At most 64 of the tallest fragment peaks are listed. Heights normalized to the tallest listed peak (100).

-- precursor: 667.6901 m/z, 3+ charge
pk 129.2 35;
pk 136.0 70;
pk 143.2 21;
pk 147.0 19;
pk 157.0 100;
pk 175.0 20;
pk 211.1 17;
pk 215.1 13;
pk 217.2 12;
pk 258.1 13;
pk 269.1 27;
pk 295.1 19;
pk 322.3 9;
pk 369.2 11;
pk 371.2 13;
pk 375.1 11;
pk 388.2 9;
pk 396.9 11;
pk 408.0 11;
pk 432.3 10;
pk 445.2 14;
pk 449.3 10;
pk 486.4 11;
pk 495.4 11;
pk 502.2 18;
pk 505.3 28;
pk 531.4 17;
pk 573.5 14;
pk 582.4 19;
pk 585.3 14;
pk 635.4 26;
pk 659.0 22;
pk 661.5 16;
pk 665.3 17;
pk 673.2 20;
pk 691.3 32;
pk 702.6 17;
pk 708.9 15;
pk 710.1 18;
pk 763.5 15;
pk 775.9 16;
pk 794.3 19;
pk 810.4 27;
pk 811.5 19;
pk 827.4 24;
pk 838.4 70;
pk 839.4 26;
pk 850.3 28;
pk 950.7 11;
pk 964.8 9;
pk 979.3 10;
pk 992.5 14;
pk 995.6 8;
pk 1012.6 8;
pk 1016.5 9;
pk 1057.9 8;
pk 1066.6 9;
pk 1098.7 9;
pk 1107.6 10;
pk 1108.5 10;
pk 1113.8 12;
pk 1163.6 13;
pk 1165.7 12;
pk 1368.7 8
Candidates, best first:
1) TRQFGTFPGNYVKPLYL [very high, 99%]
Formula: C96H141N23O24
Backbone bonds with an ion: 9 of 16
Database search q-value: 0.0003
Source protein: Sorbin and SH3 domain-containing protein 1 (Sorbs1, Q62417)
Protein's organism: Mus musculus
Measured neutral mass: 2000.048 Da
Order not fixed by the main ion series: Q3-T6, N10-Y11, K13-L15, Y16-L17
Matched peaks:
m/z 295.1: y2
m/z 1066.6: y9
m/z 1163.6: y10
m/z 582.4: y10^2+
m/z 950.7: y16^2+
m/z 258.1: b2
m/z 691.3: b6
m/z 838.4: b7
m/z 992.5: b9
m/z 635.4: b11^2+
m/z 1368.7: b12
m/z 369.2: b3-NH3
m/z 673.2: b6-H2O
m/z 810.4: a7
m/z 505.3: y4 or y8^2+
m/z 136.0: imm(Y)
m/z 839.4: b7 isotope

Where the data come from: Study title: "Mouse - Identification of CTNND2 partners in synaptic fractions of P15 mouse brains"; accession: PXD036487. The analysed material came from Mus musculus. Sample details: strain: Swiss; material: brain synaptic membrane fraction; time: postnatal day 15. The protein sample was treated with trypsin for digestion. Data were collected with HCD fragmentation on Orbitrap Fusion. The fragment scans are low resolution (about ±0.5 m/z).